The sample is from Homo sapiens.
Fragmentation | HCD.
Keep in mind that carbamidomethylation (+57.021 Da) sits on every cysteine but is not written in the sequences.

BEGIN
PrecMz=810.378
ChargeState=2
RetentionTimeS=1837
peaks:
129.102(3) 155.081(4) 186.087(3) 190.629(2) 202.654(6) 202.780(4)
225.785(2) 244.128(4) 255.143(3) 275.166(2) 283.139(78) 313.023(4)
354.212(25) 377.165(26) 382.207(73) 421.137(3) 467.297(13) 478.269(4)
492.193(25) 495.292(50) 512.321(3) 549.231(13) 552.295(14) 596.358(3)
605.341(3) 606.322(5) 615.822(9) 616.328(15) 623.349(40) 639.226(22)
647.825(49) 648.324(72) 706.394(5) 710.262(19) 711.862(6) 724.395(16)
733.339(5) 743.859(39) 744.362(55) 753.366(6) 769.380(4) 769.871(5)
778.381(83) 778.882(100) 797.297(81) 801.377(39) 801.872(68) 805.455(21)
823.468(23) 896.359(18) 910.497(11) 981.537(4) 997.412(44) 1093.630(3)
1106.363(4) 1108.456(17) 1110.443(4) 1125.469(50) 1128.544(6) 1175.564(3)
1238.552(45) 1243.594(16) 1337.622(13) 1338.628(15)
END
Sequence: PGQVIQTVSAM(ox)DKDD
Estimated probability: 0.99
Molecular formula: C66H110N18O27S; Monoisotopic mass: 1618.7509 Da; Explained intensity: 81%; Protein: Cadherin-8 (CDH8, P55286); Residues the ladder does not order: P1-G2, K13-D14
Peak assignments: {"155.081": "b(2)", "186.087": "int(GQ)", "244.128": "int(DK)", "255.143": "a(3)", "283.139": "b(3)", "354.212": "a(4)", "377.165": "y(3)", "382.207": "b(4)", "421.137": "int(SAM(ox)D)", "467.297": "a(5)", "478.269": "b(5)-NH3", "492.193": "y(4)", "495.292": "b(5)", "605.341": "b(6)-H2O", "606.322": "b(6)-NH3", "623.349": "b(6)", "639.226": "y(5)", "710.262": "y(6)", "724.395": "b(7)", "733.339": "y(13)^2", "743.859": "b(14)^2", "744.362": "b(14)^2 13C", "778.381": "precursor-CH4SO^2", "778.882": "precursor-CH4SO^2 13C", "797.297": "y(7)", "801.377": "precursor-H2O^2", "801.872": "precursor-NH3^2", "805.455": "b(8)-H2O", "823.468": "b(8)", "896.359": "y(8)", "910.497": "b(9)", "981.537": "b(10)", "997.412": "y(9)", "1125.469": "y(10)", "1238.552": "y(11)", "1243.594": "b(12)", "1337.622": "y(12)", "1338.628": "y(12) 13C"}